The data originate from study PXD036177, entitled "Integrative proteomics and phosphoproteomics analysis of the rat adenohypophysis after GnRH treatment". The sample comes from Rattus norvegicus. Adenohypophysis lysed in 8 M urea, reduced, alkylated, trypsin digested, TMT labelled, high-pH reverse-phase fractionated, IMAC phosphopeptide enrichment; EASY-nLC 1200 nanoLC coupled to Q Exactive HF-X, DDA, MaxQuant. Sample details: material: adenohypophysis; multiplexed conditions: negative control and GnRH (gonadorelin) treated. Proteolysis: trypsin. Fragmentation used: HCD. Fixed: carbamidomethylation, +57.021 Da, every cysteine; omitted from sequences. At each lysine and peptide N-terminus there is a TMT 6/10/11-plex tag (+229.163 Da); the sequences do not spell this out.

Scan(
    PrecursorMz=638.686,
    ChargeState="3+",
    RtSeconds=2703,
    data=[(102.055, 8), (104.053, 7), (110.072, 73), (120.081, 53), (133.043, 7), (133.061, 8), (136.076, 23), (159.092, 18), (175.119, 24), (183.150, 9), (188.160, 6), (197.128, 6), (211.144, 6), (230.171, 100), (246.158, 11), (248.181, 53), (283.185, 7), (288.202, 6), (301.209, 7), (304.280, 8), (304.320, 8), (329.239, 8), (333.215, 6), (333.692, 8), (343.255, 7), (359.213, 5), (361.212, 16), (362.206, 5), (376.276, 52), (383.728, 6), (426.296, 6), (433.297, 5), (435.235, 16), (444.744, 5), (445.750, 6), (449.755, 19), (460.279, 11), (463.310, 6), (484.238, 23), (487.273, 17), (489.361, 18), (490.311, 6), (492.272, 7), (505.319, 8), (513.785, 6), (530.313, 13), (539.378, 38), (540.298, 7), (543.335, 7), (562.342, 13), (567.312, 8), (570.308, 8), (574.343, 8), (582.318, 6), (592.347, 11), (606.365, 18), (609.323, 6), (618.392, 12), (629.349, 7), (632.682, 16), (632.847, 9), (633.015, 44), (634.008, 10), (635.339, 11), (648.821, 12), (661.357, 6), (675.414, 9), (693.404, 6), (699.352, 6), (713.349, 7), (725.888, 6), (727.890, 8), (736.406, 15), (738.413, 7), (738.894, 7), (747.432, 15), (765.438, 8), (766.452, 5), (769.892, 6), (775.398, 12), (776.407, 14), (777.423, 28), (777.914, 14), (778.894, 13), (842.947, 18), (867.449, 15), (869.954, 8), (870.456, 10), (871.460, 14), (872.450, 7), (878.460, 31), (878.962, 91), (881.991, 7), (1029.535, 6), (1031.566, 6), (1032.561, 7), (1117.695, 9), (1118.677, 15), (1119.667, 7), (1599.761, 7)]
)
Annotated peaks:
- y_1, 376.276
- y_2, 489.361
- y_7++, 513.785
- y_11++, 727.890
- y_12++, 777.423
- b_1, 361.212
- b_2, 460.279
- b_4, 661.357
- b_5, 775.398
- b_6-NH3, 871.460
- b_8-NH3, 1029.535
- a_1, 333.215
- precursor-H2O+++, 632.682
- precursor-NH3+++, 633.015
- Imm-E, 102.055
- Imm-M, 104.053
- cleaved tag, 230.171
Suggested sequence: MVNSNLASVEELK, carrying a sodium ion in place of a proton (+21.982 Da) at an undetermined site
Confidence in the match: probable, 90%
Measured neutral mass: 1913.036 Da